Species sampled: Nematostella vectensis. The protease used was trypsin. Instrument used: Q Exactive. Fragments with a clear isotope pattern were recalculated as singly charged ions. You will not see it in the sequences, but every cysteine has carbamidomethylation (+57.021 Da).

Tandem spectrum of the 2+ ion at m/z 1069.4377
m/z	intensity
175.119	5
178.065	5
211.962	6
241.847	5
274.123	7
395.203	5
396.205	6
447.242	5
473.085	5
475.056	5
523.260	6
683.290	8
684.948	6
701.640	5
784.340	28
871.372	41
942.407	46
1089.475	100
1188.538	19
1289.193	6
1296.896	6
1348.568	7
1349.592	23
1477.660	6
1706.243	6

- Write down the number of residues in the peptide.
  17 residues.

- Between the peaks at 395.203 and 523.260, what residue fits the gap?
  The difference is 128.057, which corresponds to glutamine (Q), residue mass 128.059.

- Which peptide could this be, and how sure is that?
  ICCNNQCVFASTCQGYR
Estimated confidence: firm, 99%

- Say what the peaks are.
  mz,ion
1089.475,y9+
942.407,y8+
871.372,y7+
784.340,y6+
1188.538,y10+
683.290,y5+
1348.568,y11+
274.123,b2+
523.260,y4+
395.203,y3+
175.119,y1+